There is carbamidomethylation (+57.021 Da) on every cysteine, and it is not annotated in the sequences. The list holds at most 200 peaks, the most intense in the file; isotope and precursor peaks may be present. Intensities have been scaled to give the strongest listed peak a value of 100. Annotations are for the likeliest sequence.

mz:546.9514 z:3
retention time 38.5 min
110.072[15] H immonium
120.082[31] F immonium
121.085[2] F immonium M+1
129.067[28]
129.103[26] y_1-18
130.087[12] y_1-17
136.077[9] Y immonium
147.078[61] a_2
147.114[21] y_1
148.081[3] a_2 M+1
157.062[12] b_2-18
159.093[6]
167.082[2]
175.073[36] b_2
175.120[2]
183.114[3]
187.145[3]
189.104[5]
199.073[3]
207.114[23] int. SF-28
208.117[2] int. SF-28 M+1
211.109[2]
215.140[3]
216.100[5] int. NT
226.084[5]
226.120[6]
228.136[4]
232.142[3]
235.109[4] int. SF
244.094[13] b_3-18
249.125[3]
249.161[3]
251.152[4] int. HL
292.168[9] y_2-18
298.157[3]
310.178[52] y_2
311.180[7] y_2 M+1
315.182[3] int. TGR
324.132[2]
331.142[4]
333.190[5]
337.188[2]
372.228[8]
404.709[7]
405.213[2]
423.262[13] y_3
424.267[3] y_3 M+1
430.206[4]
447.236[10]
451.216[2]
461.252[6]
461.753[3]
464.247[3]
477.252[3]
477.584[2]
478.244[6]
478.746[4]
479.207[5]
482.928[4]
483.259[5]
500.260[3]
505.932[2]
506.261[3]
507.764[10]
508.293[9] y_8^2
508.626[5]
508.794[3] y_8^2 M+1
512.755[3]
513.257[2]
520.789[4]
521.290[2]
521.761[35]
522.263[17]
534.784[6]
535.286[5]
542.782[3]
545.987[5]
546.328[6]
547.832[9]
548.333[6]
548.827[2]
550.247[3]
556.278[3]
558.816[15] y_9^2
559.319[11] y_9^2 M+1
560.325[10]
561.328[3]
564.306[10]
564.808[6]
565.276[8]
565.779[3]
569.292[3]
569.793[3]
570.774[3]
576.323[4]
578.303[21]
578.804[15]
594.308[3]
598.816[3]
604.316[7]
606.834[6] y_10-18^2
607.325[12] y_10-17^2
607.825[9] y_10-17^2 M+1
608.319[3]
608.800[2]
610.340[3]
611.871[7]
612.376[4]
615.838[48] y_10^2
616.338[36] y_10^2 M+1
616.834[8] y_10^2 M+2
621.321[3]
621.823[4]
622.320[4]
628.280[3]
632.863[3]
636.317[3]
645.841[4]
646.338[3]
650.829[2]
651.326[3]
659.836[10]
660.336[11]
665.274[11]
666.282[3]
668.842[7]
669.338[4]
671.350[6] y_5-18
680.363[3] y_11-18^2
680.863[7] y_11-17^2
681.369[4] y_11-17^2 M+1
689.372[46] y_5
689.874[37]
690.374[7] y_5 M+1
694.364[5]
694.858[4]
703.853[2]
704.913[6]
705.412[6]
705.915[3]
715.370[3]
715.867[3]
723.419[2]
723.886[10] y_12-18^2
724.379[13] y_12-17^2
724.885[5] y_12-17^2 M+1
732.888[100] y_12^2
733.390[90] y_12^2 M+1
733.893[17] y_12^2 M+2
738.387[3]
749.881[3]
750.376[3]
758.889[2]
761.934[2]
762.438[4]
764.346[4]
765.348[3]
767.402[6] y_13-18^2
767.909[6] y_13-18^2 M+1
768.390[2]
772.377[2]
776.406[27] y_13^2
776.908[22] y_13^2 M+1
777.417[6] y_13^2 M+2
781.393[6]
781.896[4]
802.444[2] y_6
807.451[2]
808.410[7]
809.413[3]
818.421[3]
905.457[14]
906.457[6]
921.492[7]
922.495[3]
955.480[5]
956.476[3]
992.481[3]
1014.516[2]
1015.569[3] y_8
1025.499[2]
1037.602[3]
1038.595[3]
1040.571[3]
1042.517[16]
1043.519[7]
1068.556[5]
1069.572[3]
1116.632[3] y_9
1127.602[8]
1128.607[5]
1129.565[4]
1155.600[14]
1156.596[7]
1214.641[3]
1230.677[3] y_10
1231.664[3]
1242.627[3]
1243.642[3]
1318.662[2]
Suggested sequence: SSSFNTGRIEHLYK [almost certain]
Mods: none
Precursor mass error: +9.9 ppm
Intensity explained: 54%
From protein: GDP-mannose 4,6 dehydratase (GMDS, O60547)
Position in protein: 57-70
Observed mass: 1637.832 Da

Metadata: Sample origin: Homo sapiens. The protease here was trypsin. Ions fragmented via HCD.